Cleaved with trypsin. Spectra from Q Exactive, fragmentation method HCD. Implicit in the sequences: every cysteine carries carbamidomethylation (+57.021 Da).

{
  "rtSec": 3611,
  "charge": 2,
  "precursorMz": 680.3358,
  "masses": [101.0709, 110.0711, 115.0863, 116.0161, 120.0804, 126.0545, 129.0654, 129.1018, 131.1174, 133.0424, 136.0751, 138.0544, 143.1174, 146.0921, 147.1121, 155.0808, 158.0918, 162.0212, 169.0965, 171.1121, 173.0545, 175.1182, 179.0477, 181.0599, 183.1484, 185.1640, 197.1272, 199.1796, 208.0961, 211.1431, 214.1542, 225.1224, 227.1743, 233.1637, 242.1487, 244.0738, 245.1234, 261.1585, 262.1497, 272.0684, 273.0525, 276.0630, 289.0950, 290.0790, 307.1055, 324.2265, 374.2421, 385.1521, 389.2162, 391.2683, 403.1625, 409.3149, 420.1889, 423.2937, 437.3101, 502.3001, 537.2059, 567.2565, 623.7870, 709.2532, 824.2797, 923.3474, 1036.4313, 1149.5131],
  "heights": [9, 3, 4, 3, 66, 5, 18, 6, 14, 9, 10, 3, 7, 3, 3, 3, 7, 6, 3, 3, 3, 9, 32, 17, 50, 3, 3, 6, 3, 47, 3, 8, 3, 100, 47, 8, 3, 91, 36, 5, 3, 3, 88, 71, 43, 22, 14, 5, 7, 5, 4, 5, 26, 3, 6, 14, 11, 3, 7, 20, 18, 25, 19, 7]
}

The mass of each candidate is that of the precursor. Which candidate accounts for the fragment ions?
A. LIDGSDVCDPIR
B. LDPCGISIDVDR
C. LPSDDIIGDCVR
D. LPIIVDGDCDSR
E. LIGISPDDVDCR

D, which is LPIIVDGDCDSR.

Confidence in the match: 99%
Assigned peaks:
imm(C(cam)) 133.0424
y1-NH3 158.0918
y1 175.1182
a2 183.1484
b2 211.1431
y2-NH3 245.1234
y2 262.1497
b3 324.2265
a4 409.3149
internal PIIV 423.2937
b4 437.3101
y4 537.2059
y11²⁺ 623.7870
y6 709.2532
y7 824.2797
y8 923.3474
y9 1036.4313
y10 1149.5131